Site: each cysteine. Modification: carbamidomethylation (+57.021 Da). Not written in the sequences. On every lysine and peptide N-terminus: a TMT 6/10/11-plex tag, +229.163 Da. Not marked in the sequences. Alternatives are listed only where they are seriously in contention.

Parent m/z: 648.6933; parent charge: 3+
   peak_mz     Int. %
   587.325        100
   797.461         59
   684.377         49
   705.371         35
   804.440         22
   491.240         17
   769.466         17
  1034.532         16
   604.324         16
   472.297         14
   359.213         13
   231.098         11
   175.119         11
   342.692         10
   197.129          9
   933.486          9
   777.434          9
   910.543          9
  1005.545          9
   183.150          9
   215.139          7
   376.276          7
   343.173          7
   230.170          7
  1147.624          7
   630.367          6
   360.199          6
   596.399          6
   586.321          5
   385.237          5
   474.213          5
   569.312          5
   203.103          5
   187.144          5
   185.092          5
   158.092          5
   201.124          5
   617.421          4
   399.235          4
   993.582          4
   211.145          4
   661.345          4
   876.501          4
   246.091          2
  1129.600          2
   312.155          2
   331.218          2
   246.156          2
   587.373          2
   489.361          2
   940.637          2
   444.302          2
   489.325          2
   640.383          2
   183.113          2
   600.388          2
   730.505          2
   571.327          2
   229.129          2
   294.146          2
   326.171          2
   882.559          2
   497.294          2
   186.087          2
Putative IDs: {"ELDPILTEVTLMNAR": "99%"}
Modifications: only the fixed ones | Error: -1.0 ppm | Backbone bonds with an ion: 14 of 14
Annotated peaks: [(587.325, "b_3"), (797.461, "b_5"), (684.377, "b_4"), (705.371, "y_6"), (804.440, "y_7"), (491.240, "y_4"), (769.466, "a_5"), (1034.532, "y_9"), (604.324, "y_5"), (472.297, "b_2"), (359.213, "b_1"), (231.098, "TE internal"), (175.119, "y_1"), (197.129, "LT-H2O internal"), (933.486, "y_8"), (910.543, "b_6"), (183.150, "PI-CO internal"), (215.139, "LT internal"), (343.173, "y_3-NH3"), (230.170, "intact tag"), (1147.624, "y_10"), (360.199, "y_3"), (474.213, "y_4-NH3"), (569.312, "b_3-H2O"), (203.103, "TE-CO internal"), (187.144, "LT-CO internal"), (158.092, "y_1-NH3"), (201.124, "VT internal"), (993.582, "b_7-H2O"), (211.145, "PI internal"), (246.091, "MN internal"), (1129.600, "y_10-H2O"), (331.218, "a_1"), (246.156, "y_2"), (444.302, "a_2"), (183.113, "VT-H2O internal"), (229.129, "y_2-NH3"), (326.171, "LDP internal"), (186.087, "NA internal")]
Further peaks fit a co-eluting peptide: GLTEFVEPIIQIK, charge 3, m/z 649.06; its peaks: y_1 376.276, y_2 489.361, y_3 617.421, b_4 630.367, y_4 730.505, b_5 777.434, b_6 876.501, y_6 940.637, b_7 1005.545

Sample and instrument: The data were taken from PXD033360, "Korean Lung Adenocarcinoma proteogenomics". The sample comes from Homo sapiens. Sample conditions: material: lung tissue; clinical group: never-smoker lung adenocarcinoma without EGFR or ALK alteration; extract: tryptic peptides, high-pH reversed-phase fraction, global proteome; fraction: 14. The enzyme used for digestion was trypsin. These are HCD spectra acquired on Q Exactive.